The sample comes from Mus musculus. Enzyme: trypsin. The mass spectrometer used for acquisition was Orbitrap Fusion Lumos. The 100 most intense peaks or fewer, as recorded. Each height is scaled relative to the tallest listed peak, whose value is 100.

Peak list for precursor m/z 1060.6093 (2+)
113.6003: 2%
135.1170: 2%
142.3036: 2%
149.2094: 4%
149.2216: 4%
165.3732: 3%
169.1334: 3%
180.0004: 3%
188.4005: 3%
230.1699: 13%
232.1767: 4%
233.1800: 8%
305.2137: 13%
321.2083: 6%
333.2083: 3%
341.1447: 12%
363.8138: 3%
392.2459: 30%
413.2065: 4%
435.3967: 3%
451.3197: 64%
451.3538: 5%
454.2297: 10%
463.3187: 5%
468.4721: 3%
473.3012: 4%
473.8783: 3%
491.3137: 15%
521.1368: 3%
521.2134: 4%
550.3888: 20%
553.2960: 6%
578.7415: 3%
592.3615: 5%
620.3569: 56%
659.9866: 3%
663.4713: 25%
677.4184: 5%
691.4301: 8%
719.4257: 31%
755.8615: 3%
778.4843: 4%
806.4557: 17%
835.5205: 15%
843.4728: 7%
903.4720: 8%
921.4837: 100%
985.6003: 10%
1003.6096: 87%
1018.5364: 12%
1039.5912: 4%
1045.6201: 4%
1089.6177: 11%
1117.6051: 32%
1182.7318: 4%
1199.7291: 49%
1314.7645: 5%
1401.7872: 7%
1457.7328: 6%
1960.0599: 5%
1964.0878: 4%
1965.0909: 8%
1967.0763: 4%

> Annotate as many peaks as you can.
305.2137 cleaved tag, 341.1447 internal-PAGD, 392.2459 b(1), 451.3197 y(1), 454.2297 internal-PAGDL, 463.3187 a(2), 473.3012 b(2)-18, 491.3137 b(2), 550.3888 y(2), 553.2960 internal-PAGDLV, 592.3615 a(3), 620.3569 b(3), 663.4713 y(3), 691.4301 a(4), 719.4257 b(4), 806.4557 b(5), 835.5205 y(5), 903.4720 b(6)-18, 921.4837 b(6), 985.6003 y(7)-18, 1003.6096 y(7), 1018.5364 b(7), 1117.6051 b(8), 1199.7291 y(9), 1314.7645 y(10), 1401.7872 y(11), 1457.7328 b(12)

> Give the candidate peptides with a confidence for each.
[TMTpro]-SVEVSDPVPAGDLVK[TMTpro] [very high, 99%]

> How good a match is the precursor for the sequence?
Taking 1060.6084 as the calculated m/z, the error equals +0.9 ppm.